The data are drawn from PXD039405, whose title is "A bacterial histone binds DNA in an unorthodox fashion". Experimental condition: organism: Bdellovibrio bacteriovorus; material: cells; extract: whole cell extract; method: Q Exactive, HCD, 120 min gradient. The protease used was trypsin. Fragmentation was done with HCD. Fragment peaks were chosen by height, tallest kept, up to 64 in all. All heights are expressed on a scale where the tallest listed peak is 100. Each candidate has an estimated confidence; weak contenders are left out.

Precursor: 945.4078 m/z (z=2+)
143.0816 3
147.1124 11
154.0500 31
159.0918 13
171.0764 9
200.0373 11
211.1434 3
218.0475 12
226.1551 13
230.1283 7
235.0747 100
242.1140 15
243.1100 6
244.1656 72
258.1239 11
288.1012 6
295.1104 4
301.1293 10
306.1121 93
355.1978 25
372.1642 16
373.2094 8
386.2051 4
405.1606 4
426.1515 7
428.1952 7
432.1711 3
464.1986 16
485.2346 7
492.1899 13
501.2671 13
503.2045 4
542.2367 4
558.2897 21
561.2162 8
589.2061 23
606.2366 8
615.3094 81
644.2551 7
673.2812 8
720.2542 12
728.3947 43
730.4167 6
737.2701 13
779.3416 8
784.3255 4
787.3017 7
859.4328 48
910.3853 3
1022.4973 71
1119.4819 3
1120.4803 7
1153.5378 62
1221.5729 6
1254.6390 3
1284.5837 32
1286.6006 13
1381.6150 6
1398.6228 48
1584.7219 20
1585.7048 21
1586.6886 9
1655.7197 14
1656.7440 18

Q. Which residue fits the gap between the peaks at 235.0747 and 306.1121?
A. Subtraction gives 71.0374, which matches the residue mass of alanine (A) (71.0371).

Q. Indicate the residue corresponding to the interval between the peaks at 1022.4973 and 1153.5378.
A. Peak-to-peak difference 131.0405; matches methionine (M), residue mass 131.0405.

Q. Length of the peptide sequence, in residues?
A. It contains 17 residues.

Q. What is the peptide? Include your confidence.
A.
#1 SM(ox)AWNMMYMLGGGAEPK	almost certain

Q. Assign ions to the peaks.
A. b2 235.0747; b3 306.1121; y7 615.3094; y2 244.1656; y10 1022.4973; y11 1153.5378; y13 1398.6228; y9 859.4328; y8 728.3947; y12 1284.5837; y3-H2O 355.1978; b5-NH3 589.2061; y6 558.2897; internal-AWN 372.1642; a4 464.1986; b3-CH4SO 242.1140; y5 501.2671; y2-H2O 226.1551; immonium W 159.0918; b6 737.2701; b4 492.1899; b6-NH3 720.2542; y1 147.1124; internal-AW 258.1239; internal-WN 301.1293; b2-CH4SO 171.0764; b5 606.2366; y3 373.2094; b6-CH4SO 673.2812; internal-MMY 426.1515; b4-CH4SO 428.1952; internal-AW-CO 230.1283; internal-GGGA 243.1100; b3-H2O 288.1012; internal-AWNM 503.2045; internal-MY 295.1104; internal-M(ox)AW 405.1606; b5-CH4SO 542.2367; internal-WNM 432.1711

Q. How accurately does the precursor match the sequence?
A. Theory gives m/z 945.4063; the error is then +1.6 ppm.

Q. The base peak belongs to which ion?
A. Identity of m/z 235.0747: b2 - the first 2 residues (SM), charge 1+.